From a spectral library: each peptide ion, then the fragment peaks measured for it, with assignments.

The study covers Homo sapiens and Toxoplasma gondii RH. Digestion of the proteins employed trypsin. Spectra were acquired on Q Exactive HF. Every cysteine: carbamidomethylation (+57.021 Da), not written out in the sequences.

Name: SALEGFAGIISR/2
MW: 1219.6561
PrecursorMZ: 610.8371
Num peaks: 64
110.072 2
120.081 5 Imm-F
129.103 3
136.076 3
159.082 3
175.119 5 y1
185.129 3 internal AL
200.103 2
201.124 2 internal IS
215.139 3 internal LE-CO
216.099 3
226.120 2
227.176 2 internal II
242.150 5 internal AGI
243.133 3 internal LE
244.166 2 a3
272.160 3 b3
298.213 7
313.187 9
338.182 2
367.198 2
369.251 7
381.253 4
384.226 6
409.245 5
426.271 3
452.286 4
469.312 4
480.285 2
497.309 6
502.256 4
504.278 3
540.907 2
545.343 18 y5
565.276 3
573.301 4
575.297 5
577.316 2
596.251 2
599.346 2 y6-NH3
616.379 29 y6
628.349 2
654.361 4
656.331 2
660.375 3
665.329 4
675.371 2
689.375 2
744.336 3
763.454 18 y7
768.431 3
780.425 4
794.376 5
803.439 2 y8-NH3
820.470 100 y8
835.424 3
875.438 7
907.459 6
931.507 7 y9-H2O
949.513 82 y9
978.494 27
981.459 7
998.486 4
1062.594 19 y10
Confidence: 0.99

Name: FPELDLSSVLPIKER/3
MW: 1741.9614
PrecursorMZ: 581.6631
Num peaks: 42
120.081 3 Imm-F
129.102 1
175.120 3 y1
183.150 1
201.124 1 internal LS
217.134 1 a2
227.103 3 internal PE
321.701 6 y5^2
340.188 1 internal PEL
358.158 1
374.172 1 b3
378.240 1 y6^2
387.274 1
432.257 4 y3
455.214 11 internal PELD
468.282 1 internal PIKE
482.290 1
487.255 1 b4
540.305 1
545.343 7 y4
560.323 2
568.296 3 internal PELDL
583.365 7
602.282 5 b5
625.370 3 y5-NH3
628.860 2 y11^2
637.319 2
642.394 100 y5
655.328 2 internal PELDLS
715.362 3 b6
724.356 5
750.423 3
755.479 24 y6
770.366 2
784.384 3 b7-H2O
823.417 3
853.406 8
854.551 5 y7
871.413 4 b8-H2O
941.576 18 y8
1028.613 20 y9
1141.697 8 y10
Confidence: 0.99